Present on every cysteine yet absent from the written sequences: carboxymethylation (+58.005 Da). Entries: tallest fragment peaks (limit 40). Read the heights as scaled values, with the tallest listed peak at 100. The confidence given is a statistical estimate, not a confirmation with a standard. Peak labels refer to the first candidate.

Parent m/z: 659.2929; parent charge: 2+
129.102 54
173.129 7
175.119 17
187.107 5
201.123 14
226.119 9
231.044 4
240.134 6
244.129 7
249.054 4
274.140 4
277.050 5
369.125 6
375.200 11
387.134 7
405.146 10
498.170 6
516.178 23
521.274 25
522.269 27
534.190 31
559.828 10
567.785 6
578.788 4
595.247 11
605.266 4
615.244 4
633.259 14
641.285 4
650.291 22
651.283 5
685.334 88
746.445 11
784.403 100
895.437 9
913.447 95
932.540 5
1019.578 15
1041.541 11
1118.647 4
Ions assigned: 175.119 [y1+], 244.129 [internal-DK], 249.054 [a2+], 277.050 [b2+], 375.200 [y3+], 387.134 [b3-H2O+], 405.146 [b3+], 516.178 [b4-H2O+], 521.274 [y8++], 522.269 [y4+], 534.190 [b4+], 578.788 [y9++], 605.266 [a5+], 615.244 [b5-H2O+], 633.259 [b5+], 650.291 [precursor-H2O++], 685.334 [y5+], 784.403 [y6+], 895.437 [y7-H2O+], 913.447 [y7+], 1041.541 [y8+]
Candidate: CDKEVYFAER
P(correct): 0.99
Modifications: only the fixed ones | Monoisotopic mass: 1316.5707 Da | Mass error: +0.4 ppm | Bond coverage: 8 of 9 | Species: Mus musculus

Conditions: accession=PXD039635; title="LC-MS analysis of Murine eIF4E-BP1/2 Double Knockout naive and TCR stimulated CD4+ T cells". This sample is of Mus musculus origin. Sample details: material: CD4+ T cells. Proteins were proteolysed with trypsin. The experiment used Orbitrap Fusion as its mass spectrometer.